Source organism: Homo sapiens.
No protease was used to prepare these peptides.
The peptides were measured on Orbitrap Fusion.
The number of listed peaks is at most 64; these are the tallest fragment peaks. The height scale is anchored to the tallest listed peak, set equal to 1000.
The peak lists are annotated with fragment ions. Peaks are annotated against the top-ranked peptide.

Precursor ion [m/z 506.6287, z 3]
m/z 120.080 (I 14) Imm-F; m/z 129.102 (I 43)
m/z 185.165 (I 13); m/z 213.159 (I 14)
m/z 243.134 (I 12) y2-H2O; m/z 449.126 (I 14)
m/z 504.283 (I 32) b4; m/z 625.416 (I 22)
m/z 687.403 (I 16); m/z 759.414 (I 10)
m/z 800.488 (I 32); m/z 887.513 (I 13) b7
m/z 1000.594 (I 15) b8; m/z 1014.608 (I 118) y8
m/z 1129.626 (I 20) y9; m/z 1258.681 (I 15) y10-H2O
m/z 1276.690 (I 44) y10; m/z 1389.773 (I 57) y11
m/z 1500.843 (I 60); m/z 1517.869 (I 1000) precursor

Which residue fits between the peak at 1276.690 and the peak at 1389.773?
The distance between the peaks is 113.083, which fits the residue mass of leucine or isoleucine (L/I), 113.084.

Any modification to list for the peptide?
No modification to report.

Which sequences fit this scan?
KLFDIRNLKEEL
Confidence in the match: almost certain
Lower-ranked matches: none in contention

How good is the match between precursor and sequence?
Calculated m/z: 506.6277; error: +1.9 ppm.

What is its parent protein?
pre-mRNA 3' end processing protein WDR33 (WDR33, Q9C0J8), residues 313 to 324.

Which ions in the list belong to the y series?
y8, y9, y10 and y11.